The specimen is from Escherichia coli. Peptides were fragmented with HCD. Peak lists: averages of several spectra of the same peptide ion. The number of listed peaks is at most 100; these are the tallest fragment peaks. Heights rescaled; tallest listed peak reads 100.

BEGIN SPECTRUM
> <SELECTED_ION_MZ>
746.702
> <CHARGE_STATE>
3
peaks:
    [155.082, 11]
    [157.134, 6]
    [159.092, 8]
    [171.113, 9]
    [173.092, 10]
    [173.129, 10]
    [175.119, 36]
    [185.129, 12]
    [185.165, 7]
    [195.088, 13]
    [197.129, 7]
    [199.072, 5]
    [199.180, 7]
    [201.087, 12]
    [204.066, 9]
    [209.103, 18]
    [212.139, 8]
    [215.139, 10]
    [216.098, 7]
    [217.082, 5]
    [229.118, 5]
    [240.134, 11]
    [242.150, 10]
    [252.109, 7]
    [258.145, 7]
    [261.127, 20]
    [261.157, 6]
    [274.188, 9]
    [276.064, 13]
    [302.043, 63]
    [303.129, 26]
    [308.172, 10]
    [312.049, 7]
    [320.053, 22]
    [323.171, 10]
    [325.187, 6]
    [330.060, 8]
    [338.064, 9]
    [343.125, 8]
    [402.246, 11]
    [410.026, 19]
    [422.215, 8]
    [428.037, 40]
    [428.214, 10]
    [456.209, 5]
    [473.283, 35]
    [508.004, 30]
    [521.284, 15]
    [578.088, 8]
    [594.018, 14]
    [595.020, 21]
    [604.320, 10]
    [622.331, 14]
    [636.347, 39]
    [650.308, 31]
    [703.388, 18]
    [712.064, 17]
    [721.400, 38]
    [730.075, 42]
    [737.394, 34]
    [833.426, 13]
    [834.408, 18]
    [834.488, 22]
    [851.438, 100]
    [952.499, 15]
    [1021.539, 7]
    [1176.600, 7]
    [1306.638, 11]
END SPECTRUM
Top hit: LGHNVTVISES(ph)GINTYAQVR
Match confidence: tentative
Also possible: LGHNVTVIS(ph)ESGINTYAQVR, tentative
Same sequence; the site is what is uncertain.
Protein: Tryptophan biosynthesis protein TrpCF (trpC, P00909)
Annotated peaks, assuming the first: 175.119 [y(1)], 274.188 [y(2)], 402.246 [y(3)], 473.283 [y(4)], 636.347 [y(5)], 737.394 [y(6)], 851.438 [y(7)], 1021.539 [y(9)], 171.113 [b(2)], 308.172 [b(3)], 422.215 [b(4)], 521.284 [b(5)], 622.331 [b(6)], 721.400 [b(7)], 834.488 [b(8)], 833.426 [y(7)-H2O], 834.408 [y(7)-NH3], 1306.638 [y(12)-H3PO4], 604.320 [b(6)-H2O], 703.388 [b(7)-H2O], 1176.600 [b(12)-H3PO4], 195.088 [internal-GH], 199.072 [internal-SE-H2O], 216.098 [internal-NT], 217.082 [internal-SE], 252.109 [internal-HN]